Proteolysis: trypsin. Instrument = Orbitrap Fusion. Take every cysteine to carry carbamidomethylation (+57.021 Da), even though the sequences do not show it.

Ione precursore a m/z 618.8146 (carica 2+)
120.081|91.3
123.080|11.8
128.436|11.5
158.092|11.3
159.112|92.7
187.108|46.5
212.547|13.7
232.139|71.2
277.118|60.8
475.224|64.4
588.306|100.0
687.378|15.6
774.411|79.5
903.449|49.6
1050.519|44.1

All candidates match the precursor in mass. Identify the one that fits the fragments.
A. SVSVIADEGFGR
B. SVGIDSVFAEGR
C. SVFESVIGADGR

Choose C, SVFESVIGADGR. A count of matched b and y ions gives 3 for A, 3 for B and 8 for C.

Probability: 0.99
Assignments:
m/z 232.139: y(2)
m/z 475.224: y(5)
m/z 588.306: y(6)
m/z 687.378: y(7)
m/z 774.411: y(8)
m/z 903.449: y(9)
m/z 1050.519: y(10)
m/z 187.108: b(2)
m/z 158.092: y(1)-NH3
m/z 159.112: a(2)
m/z 277.118: int. FE
m/z 120.081: immonium F